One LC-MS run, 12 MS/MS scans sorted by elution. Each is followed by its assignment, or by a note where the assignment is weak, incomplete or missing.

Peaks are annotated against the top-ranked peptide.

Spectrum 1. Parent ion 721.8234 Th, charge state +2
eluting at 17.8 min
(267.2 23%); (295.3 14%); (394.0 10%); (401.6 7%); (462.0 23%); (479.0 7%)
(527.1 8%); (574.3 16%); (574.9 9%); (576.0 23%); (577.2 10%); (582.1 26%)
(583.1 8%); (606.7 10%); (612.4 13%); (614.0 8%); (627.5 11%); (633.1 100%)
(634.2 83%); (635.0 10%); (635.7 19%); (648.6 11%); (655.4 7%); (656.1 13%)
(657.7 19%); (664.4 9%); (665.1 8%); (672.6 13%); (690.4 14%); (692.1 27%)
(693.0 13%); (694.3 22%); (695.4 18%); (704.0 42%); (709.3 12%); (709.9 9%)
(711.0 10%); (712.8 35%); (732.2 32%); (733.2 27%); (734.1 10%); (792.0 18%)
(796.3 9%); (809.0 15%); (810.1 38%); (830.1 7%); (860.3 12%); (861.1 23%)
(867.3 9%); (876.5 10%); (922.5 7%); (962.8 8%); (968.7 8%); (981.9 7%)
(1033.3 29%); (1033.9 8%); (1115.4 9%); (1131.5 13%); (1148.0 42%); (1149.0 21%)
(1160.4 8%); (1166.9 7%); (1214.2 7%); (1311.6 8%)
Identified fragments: 462.0: y4, 576.0: y5, 633.1: y6, 732.2: y7, 860.3: y8, 574.3: y11 2+, 582.1: b5, 709.9: b6, 809.0: b7, 479.0: y9-H2O 2+, 692.1: b6-H2O, 792.0: b7-NH3, 577.2: y5 isotope, 583.1: b5 isotope
Suggested sequence: MYDGDQVGNSVTR at M+1
Est. probability: 90%
Also possible: -

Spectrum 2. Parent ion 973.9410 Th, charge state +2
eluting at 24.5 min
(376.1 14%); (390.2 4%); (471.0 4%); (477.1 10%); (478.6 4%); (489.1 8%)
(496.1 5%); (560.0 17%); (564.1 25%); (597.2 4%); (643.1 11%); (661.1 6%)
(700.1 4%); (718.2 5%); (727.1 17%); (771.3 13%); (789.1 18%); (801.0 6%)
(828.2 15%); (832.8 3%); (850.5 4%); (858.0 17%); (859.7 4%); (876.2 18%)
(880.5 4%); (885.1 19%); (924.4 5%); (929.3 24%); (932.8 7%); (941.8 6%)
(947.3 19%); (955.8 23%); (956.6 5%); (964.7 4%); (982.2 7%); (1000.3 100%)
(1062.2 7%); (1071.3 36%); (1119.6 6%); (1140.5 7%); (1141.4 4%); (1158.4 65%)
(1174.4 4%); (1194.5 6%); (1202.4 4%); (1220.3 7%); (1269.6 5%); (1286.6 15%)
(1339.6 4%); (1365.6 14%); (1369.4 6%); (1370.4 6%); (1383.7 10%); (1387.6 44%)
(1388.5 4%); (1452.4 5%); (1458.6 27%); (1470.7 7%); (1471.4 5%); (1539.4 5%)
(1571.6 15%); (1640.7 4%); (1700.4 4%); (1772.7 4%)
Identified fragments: 390.2: y3, 477.1: y4, 564.1: y5, 727.1: y6, 828.2: y7, 885.1: y8, 1000.3: y9, 1071.3: y10, 1158.4: y11, 1286.6: y12, 1387.6: y13, 1458.6: y14, 1571.6: y15, 376.1: b3, 489.1: b4, 560.0: b5, 661.1: b6, 789.1: b7, 876.2: b8, 947.3: b9, 1062.2: b10, 1220.3: b12, 1772.7: b17, 982.2: y9-H2O, 1140.5: y11-H2O, 1369.4: y13-H2O, 471.0: b4-H2O, 643.1: b6-H2O, 771.3: b7-H2O, 929.3: b9-H2O, 1202.4: b12-H2O, 1365.6: b13-H2O, 1452.4: b14-H2O, 1640.7: b16-H2O, 964.7: precursor-H2O 2+, 1388.5: y13 isotope
Suggested sequence: M[+15.9949]VELATQSAN[+0.9840]GTYSSTNR
Est. probability: 98%
Also possible: -

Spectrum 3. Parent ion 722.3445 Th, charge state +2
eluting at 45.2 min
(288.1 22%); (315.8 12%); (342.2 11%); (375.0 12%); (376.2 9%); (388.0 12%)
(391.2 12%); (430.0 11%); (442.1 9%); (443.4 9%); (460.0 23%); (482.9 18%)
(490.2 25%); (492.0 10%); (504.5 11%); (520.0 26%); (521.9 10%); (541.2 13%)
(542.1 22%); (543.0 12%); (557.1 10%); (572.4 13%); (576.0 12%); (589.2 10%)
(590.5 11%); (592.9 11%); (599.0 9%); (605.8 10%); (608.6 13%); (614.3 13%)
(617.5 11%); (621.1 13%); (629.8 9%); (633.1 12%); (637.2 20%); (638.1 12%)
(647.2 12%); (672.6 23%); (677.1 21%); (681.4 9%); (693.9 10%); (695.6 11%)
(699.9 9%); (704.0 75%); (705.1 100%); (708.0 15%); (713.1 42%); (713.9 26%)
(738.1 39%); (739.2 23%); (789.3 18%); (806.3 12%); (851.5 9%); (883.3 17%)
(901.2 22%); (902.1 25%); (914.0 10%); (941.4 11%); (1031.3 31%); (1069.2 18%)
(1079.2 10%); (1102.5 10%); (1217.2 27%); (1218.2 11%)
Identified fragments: 375.0: y3, 490.2: y4, 637.2: y5, 738.1: y6, 901.2: y7, 608.6: y10 2+, 342.2: b3, 542.1: b5, 705.1: b6, 806.3: b7, 883.3: y7-H2O, 713.1: precursor-H2O 2+, 739.2: y6 isotope
Suggested sequence: LIDAEYTFDNNK at M+1
Est. probability: 99%
Also possible: -

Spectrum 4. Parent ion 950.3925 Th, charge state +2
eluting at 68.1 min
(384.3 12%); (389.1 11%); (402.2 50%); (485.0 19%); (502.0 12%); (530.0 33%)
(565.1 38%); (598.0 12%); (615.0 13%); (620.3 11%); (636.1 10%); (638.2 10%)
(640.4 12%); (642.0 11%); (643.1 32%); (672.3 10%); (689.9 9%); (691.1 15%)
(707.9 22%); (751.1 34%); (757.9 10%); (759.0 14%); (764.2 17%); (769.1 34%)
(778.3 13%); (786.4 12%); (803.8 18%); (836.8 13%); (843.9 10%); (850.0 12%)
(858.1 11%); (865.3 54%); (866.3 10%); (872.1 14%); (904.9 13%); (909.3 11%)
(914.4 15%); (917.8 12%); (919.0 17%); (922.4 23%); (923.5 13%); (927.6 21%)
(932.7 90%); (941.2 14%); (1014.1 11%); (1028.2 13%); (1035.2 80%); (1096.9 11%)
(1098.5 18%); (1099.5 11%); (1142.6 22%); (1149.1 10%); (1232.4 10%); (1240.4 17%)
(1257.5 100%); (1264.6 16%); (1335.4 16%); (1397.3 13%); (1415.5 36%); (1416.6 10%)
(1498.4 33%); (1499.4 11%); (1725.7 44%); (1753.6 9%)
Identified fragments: 402.2: y3, 565.1: y4, 636.1: y5, 751.1: y6, 865.3: y7, 1028.2: y8, 1142.6: y9, 1257.5: y10, 530.0: b4, 643.1: b5, 872.1: b7, 1035.2: b8, 1335.4: b11, 1498.4: b12, 1725.7: b14, 1240.4: y10-NH3, 502.0: a4, 941.2: precursor-H2O 2+, 866.3: y7 isotope, 1499.4: b12 isotope
Suggested sequence: C[+125.0477]N[+0.9840]GEIDNYNDAYQVR
Est. probability: 95%
Also possible: -

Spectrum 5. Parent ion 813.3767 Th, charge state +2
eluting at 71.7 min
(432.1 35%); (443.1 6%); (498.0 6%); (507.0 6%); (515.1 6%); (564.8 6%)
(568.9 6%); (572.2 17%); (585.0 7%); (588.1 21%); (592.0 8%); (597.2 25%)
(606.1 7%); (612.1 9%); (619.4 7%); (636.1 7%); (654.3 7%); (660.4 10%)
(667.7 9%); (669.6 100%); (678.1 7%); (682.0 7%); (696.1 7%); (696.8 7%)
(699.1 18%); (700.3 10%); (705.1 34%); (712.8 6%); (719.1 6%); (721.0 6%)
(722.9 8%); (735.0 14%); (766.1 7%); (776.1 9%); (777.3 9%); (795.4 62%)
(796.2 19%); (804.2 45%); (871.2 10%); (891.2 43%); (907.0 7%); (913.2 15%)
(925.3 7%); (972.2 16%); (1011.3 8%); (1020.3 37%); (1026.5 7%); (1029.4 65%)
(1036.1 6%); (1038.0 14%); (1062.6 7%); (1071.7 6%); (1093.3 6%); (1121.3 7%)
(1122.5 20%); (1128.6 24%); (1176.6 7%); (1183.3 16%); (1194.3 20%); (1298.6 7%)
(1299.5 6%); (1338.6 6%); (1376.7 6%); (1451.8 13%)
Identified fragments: 432.1: y4, 719.1: y7, 776.1: y8, 891.2: y9, 1020.3: y10, 1183.3: y11, 592.0: y11 2+, 699.1: y13 2+, 443.1: b4, 606.1: b5, 735.0: b6, 1194.3: b11, 588.1: b5-H2O or y6, 804.2: precursor-H2O 2+
Suggested sequence: LDVDYEN[+0.9840]GMGVSIGR
Est. probability: 95%
Also possible: -

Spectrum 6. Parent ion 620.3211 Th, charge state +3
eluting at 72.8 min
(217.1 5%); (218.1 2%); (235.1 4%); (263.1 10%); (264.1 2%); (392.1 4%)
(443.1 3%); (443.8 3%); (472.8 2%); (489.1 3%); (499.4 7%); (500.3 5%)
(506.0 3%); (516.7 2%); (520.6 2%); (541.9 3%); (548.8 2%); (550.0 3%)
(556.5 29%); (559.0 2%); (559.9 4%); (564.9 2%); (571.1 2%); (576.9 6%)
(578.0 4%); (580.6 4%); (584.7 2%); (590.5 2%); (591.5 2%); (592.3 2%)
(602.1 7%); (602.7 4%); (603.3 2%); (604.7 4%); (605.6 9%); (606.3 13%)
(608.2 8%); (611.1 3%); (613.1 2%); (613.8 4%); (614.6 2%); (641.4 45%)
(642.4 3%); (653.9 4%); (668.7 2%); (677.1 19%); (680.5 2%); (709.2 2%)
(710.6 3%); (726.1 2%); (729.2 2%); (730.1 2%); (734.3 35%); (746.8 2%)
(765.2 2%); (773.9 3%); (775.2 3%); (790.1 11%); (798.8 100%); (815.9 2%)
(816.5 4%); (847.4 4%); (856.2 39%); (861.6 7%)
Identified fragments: 606.3: y10 2+, 641.4: y11 2+, 677.1: y12 2+, 734.3: y13 2+, 798.8: y14 2+, 856.2: y15 2+, 263.1: b2, 392.1: b3, 506.0: b4, 489.1: b4-NH3, 235.1: a2, 556.5: y9 2+ or b10-H2O 2+
Suggested sequence: FDENAAVIIRDDLNPR at M+1
Est. probability: 99%
Also possible: -

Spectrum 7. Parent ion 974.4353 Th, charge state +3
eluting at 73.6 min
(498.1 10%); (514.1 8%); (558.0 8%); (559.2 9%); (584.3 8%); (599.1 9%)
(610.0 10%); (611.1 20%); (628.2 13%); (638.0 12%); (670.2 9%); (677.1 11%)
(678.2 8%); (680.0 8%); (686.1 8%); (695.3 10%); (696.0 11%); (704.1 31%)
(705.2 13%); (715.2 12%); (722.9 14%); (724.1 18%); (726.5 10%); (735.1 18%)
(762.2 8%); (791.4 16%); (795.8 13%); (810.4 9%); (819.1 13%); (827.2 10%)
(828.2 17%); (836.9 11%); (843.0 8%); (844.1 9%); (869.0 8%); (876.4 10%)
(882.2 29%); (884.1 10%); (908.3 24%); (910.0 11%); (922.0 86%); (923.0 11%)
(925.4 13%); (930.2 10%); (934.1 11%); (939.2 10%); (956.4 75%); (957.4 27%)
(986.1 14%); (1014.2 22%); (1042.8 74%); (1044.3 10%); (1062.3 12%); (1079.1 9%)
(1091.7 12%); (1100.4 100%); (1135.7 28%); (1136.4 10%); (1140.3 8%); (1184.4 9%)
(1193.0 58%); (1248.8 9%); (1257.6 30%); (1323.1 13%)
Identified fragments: 922.0: y16 2+, 986.1: y17 2+, 1042.8: y19 2+, 1100.4: y20 2+, 1193.0: y22 2+, 1257.6: y23 2+, 1323.1: y24 2+, 1136.4: y21 2+ or y10-H2O
Suggested sequence: EFMENAN[+0.9840]GGQPYIDISNHEANLEEAK
Est. probability: 85%
Also possible: -

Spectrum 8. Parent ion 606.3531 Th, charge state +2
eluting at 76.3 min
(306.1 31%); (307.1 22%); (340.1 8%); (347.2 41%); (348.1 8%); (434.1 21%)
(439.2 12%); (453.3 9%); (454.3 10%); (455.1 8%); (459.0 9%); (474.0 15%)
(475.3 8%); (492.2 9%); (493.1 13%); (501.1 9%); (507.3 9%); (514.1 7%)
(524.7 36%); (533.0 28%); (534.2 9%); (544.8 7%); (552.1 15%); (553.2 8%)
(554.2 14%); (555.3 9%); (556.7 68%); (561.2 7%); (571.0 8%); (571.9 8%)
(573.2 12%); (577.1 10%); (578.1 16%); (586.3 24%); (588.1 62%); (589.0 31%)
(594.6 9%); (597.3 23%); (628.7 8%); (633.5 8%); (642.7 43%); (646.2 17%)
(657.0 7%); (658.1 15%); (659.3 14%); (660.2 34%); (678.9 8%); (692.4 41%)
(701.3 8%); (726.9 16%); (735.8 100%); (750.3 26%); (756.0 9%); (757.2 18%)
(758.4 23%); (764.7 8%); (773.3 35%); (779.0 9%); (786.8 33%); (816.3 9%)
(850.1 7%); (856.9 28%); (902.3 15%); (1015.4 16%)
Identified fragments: 474.0: y4, 573.2: y5, 660.2: y6, 773.3: y7, 902.3: y8, 1015.4: y9, 556.7: y10 2+, 439.2: b4, 552.1: b5, 597.3: precursor-H2O 2+
Suggested sequence: VPLEISVEIGR
Est. probability: 99%
Also possible: -

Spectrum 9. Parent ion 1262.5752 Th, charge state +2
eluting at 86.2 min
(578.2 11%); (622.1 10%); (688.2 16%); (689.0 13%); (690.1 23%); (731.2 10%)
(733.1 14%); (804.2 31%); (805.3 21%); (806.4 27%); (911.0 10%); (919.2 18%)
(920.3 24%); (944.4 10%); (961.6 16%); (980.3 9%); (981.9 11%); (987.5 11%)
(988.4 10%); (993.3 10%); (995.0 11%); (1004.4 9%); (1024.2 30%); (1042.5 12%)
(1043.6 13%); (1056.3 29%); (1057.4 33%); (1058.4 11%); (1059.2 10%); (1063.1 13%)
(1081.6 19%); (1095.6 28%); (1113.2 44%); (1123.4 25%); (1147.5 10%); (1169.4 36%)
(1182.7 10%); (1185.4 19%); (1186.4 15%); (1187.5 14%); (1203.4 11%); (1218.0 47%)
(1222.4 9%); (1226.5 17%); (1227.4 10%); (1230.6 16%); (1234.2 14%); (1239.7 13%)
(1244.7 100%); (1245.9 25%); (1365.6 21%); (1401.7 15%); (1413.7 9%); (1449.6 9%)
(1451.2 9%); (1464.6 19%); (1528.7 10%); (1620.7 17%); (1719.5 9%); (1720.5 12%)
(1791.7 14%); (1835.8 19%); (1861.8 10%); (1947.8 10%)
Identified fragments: 733.1: y7, 804.2: y8, 919.2: y9, 1056.3: y10, 1185.4: y11, 987.5: y18 2+, 1186.4: y11 isotope
Suggested sequence: GEFSQNGFENNLEHDAGVLSMAR at M+2
Est. probability: 50%
Also possible: GEFSQN[+0.9840]GFENNLEHDAGVLSMAR at M+1, probability 15%; GEFSQNGFENN[+0.9840]LEHDAGVLSMAR at M+1, probability 10%; GEFSQ[+0.9840]NGFENNLEHDAGVLSMAR at M+1, probability 5%

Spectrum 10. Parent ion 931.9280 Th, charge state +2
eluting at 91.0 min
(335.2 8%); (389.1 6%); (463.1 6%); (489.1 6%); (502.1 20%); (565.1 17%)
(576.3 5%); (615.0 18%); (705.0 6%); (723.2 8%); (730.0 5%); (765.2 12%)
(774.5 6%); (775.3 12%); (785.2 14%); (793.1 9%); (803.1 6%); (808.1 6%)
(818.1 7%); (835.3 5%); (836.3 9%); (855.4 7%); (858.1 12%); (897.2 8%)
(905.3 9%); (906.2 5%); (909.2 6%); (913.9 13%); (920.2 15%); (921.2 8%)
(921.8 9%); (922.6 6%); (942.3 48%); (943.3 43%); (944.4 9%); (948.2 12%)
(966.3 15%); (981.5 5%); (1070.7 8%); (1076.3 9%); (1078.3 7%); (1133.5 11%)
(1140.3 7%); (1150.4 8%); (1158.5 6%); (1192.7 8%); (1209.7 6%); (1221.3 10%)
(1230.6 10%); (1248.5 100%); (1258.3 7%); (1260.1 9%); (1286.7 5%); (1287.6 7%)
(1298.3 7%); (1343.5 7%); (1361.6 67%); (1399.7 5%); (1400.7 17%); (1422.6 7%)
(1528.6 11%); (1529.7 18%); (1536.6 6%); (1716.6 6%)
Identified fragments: 335.2: y3, 565.1: y5, 785.2: y7, 948.2: y8, 1076.3: y9, 1133.5: y10, 1248.5: y11, 1361.6: y12, 389.1: b4, 502.1: b5, 615.0: b6, 1078.3: b10, 1298.3: b12, 1528.6: b14, 1716.6: b16, 1343.5: y12-H2O, 897.2: b9-H2O
Suggested sequence: AADMILN[+0.9840]GQYGYMVGMK
Est. probability: 99%
Also possible: -

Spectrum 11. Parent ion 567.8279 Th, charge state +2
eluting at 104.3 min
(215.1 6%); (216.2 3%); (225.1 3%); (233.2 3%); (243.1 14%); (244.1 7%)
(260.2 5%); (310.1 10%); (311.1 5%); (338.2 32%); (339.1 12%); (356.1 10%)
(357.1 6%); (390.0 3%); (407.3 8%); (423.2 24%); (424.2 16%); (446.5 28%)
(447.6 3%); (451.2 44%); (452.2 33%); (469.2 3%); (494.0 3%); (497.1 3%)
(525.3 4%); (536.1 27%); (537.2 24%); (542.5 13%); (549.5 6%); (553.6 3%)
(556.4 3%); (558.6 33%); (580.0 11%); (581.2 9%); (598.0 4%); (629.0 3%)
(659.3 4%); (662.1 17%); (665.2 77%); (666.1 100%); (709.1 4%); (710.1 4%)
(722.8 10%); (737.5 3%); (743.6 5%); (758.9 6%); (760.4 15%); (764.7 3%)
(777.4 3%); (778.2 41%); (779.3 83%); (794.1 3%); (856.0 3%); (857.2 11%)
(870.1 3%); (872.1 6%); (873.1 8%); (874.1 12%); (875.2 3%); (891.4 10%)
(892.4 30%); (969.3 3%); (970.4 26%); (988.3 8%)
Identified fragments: 407.3: y3, 536.1: y4, 665.2: y5, 778.2: y6, 891.4: y7, 243.1: b2, 356.1: b3, 469.2: b4, 874.1: b7, 225.1: b2-H2O, 338.2: b3-H2O, 451.2: b4-H2O, 709.1: b6-H2O, 969.3: b8-H2O, 215.1: a2, 875.2: b7 isotope
Suggested sequence: ELIIEEFIK at M+1
Est. probability: 99%
Also possible: -

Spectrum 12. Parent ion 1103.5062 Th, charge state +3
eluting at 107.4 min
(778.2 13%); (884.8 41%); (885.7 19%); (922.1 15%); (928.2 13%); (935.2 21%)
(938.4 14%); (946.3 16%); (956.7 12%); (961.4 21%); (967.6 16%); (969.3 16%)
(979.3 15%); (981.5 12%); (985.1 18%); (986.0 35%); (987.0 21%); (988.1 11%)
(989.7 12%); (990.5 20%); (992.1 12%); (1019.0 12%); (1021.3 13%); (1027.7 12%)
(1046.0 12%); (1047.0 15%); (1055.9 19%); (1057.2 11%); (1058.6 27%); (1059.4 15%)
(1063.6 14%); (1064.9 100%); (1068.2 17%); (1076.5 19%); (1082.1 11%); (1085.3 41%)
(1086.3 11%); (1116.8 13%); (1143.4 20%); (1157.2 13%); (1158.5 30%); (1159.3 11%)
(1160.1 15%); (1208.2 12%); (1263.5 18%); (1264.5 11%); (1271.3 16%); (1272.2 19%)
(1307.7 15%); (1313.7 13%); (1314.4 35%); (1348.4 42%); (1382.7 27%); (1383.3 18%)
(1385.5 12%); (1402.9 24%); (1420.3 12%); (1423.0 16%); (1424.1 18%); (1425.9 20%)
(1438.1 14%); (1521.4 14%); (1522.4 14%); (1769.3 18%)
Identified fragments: 884.8: y15 2+, 935.2: y16 2+
Suggested sequence: DGSFHHTC[+125.0477]GGSLITPDWVLTAGHC[+125.0477]ISTSR at M+3
Est. probability: 45%
Also possible: -

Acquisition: Cleavage enzyme: trypsin. Instrument: Orbitrap Fusion Lumos (fragmentation by CID). Fragments were measured at unit resolution, so match them within 0.5 m/z.